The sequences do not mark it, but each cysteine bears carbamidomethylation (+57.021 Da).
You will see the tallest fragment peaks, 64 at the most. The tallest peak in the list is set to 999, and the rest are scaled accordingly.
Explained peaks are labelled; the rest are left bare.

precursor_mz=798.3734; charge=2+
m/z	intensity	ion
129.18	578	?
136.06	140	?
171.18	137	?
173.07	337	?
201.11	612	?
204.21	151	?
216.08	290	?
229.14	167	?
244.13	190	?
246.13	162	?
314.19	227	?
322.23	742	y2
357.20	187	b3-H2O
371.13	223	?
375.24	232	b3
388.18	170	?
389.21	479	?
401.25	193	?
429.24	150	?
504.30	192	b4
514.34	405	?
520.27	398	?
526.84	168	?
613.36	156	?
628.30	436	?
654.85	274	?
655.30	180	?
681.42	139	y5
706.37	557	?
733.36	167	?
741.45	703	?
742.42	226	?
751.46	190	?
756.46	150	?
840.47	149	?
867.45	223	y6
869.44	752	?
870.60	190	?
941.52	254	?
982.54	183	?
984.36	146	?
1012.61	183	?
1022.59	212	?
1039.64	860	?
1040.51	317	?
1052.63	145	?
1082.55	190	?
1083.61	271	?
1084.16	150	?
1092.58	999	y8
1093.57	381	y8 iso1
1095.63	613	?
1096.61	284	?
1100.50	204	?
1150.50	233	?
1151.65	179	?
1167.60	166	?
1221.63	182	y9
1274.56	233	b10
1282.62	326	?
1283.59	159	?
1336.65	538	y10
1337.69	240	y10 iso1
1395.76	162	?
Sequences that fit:
  MKDEPQWMLDFR, 99%
Elemental formula: C71H106N18O20S2 | Calculated mass: 1594.7272 Da | Precursor error: +3.1 ppm | Matched intensity: 23% | Cleavages seen: 6 of 11 | Order not shown by the fragments: M1-K2, P5-Q6, M8-D10, F11-R12

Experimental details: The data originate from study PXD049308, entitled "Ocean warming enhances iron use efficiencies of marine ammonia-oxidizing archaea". The sample analysed here came from Nitrosopumilus maritimus SCM1. Recorded for this sample: strain: SCM1; material: whole cells; medium: trace metal clean medium with 1 mM ammonia. The digestion used trypsin. Instrument = Orbitrap Fusion. Fragment tolerance: 0.5 m/z.